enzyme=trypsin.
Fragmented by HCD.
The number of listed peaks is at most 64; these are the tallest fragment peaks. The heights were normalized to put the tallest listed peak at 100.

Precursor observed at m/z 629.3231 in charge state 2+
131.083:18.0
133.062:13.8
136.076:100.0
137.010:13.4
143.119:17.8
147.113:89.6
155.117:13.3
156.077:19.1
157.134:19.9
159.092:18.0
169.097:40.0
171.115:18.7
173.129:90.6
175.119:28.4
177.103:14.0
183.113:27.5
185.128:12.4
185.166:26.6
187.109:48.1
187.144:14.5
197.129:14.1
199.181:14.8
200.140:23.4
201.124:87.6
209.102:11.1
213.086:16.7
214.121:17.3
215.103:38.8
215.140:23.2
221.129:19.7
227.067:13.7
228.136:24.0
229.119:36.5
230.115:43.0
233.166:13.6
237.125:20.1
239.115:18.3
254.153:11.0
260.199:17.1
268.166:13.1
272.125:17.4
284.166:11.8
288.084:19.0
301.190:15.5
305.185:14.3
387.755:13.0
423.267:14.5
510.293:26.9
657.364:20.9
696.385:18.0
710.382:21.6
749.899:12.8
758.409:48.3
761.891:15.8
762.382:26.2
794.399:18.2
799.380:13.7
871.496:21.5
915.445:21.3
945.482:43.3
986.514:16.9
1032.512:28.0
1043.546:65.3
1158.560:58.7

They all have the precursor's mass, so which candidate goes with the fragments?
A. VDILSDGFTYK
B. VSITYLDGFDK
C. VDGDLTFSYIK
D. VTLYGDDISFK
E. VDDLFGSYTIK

The peptide is VDGDLTFSYIK (C).

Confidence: confident
Peak identities:
immonium Y: 136.076
y1: 147.113
a2: 187.109
b2: 215.103
y2: 260.199
b3: 272.125
internal-DGD: 288.084
y3: 423.267
y4: 510.293
y5: 657.364
y6: 758.409
y7: 871.496
y8: 986.514
y9: 1043.546
y10: 1158.560